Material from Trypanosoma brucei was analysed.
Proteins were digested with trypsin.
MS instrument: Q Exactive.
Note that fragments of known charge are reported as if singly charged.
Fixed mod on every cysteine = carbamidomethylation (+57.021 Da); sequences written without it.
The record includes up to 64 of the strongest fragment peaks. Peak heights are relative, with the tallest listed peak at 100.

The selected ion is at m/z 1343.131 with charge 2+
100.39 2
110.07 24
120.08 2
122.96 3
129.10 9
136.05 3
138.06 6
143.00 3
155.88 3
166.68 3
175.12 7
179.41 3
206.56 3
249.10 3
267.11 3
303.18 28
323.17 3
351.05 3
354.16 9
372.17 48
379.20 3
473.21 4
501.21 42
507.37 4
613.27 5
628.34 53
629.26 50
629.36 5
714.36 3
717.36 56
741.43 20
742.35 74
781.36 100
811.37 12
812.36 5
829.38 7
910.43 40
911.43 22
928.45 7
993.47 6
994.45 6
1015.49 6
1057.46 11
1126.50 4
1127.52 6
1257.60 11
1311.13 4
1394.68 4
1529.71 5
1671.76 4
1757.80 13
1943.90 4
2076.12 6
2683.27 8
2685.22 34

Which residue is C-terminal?
Lysine, symbol K.

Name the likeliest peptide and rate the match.
1. AYHEQLSVSEISNAVFEPASM[Oxidation]MTK (prob. 90%)
2. AYHEQLSVSEISNAVFEPASMM[Oxidation]TK (prob. 5%)

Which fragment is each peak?
379.20 y3
613.27 y5
781.36 y7
1057.46 y9
1757.80 y16
1943.90 y18
372.17 b3
501.21 b4
629.26 b5
742.35 b6
829.38 b7
928.45 b8
1015.49 b9
1257.60 b11
1529.71 b14
129.10 y1-H2O
717.36 y7-CH4SO
993.47 y9-CH4SO
354.16 b3-H2O
811.37 b7-H2O
812.36 b7-NH3
910.43 b8-H2O
911.43 b8-NH3
1126.50 b10-H2O
1127.52 b10-NH3
473.21 a4
714.36 a6
1311.13 p-CH4SO++
110.07 Imm-H
120.08 Imm-F

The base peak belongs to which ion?
The peak at m/z 781.36 is y7: the last 7 residues (PASMMTK), charge 1+.